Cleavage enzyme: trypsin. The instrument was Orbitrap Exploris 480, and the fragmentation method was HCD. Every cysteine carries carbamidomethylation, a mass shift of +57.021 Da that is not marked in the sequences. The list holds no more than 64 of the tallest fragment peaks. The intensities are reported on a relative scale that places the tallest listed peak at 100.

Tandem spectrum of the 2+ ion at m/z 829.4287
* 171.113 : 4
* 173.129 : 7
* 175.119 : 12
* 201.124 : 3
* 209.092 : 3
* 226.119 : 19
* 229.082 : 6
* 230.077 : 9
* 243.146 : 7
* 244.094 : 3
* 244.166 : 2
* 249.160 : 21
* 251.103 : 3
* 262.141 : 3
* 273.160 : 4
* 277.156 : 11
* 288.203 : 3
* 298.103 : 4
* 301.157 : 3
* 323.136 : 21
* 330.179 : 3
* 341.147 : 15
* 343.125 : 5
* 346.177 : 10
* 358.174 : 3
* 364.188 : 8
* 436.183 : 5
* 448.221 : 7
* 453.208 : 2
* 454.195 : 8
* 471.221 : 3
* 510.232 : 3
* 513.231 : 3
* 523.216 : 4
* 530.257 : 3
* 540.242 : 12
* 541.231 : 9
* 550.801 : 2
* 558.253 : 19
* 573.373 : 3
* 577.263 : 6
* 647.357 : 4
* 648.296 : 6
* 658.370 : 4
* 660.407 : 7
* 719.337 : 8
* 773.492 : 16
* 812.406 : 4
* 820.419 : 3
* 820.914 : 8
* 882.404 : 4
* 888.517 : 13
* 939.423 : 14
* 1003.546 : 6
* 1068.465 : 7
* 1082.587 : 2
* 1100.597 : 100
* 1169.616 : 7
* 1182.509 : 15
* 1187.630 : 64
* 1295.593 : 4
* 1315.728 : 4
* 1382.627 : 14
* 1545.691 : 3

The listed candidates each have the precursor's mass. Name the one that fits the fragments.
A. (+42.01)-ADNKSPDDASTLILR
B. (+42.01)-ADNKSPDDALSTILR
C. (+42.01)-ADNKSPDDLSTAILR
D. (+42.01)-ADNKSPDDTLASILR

Pick C, (+42.01)-ADNKSPDDLSTAILR. Series b and y, matched ions: 14 for A, 14 for B, 16 for C and 14 for D.

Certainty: near certain
Peak labels: 1100.597 y(10), 1187.630 y(11), 558.253 b(5), 773.492 y(7), 888.517 y(8), 540.242 b(5)-18, 175.119 y(1), 230.077 internal DN, 541.231 b(5)-17, 820.914 precursor-17^2, 454.195 b(4)-17, 660.407 y(6), 243.146 internal NK, 1169.616 y(11)-18, 173.129 internal LS-28, 1003.546 y(9), 229.082 b(2), 343.125 b(3), 1315.728 y(12), 658.370 y(12)^2, 288.203 y(2), 330.179 internal NKS, 471.221 b(4), 820.419 precursor-18^2, 358.174 internal DNK, 201.124 internal LS, 530.257 a(5), 573.373 y(5), 550.801 y(10)^2, 1082.587 y(10)-18, 453.208 b(4)-18